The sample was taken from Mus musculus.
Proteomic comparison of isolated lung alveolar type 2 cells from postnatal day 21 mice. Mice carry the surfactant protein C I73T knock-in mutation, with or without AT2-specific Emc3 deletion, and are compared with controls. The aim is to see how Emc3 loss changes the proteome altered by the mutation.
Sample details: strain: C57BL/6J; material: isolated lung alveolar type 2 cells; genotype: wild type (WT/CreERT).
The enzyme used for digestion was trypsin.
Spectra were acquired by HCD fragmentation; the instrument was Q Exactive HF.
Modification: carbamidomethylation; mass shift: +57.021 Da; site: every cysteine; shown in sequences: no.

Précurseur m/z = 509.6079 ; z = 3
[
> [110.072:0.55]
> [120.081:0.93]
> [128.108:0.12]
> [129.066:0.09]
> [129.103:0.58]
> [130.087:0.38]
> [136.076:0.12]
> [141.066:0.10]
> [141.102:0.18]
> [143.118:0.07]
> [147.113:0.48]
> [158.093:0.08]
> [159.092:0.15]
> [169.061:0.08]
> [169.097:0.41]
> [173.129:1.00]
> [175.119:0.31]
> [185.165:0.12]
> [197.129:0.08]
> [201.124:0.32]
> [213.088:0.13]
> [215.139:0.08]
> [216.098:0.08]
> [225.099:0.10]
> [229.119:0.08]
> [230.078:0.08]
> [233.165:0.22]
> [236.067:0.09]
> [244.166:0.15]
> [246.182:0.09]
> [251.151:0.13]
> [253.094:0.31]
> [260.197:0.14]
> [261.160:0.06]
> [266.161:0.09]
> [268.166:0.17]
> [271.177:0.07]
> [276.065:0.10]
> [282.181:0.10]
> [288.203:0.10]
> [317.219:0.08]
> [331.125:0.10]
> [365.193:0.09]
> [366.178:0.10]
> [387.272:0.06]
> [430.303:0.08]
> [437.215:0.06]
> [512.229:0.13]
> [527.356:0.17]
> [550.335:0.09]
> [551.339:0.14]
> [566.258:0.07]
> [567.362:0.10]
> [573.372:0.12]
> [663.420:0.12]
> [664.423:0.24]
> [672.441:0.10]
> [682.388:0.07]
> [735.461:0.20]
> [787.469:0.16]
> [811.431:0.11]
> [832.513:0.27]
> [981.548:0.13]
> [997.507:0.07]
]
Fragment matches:
147.113,y1+ +K
260.197,y2+ +I
430.303,y4+ +AV
527.356,y5+ +P
261.160,b2+ +FI
129.103,y1-H2O+
130.087,y1-NH3+
233.165,a2+
268.166,PAV internal
366.178,IDH internal
110.072,imm H
120.081,imm F
Match: FIDHPDFQPAVIK
ID confidence: 90%
Other candidates: none
Modifications: none
Elemental formula: C73H107N17O19
Backbone bonds with an ion: 5 of 12
Protein match: Dynein axonemal heavy chain 3 (Dnah3, Q8BW94)
Location: 2830-2842
Likely co-fragmented peptide: SLTNDWEDHLAVK [z=3] - b2+ 201.124, y2+ 246.182, y3+ 317.219, y5+ 567.362, y6+ 682.388, y7+ 811.431, y8+ 997.507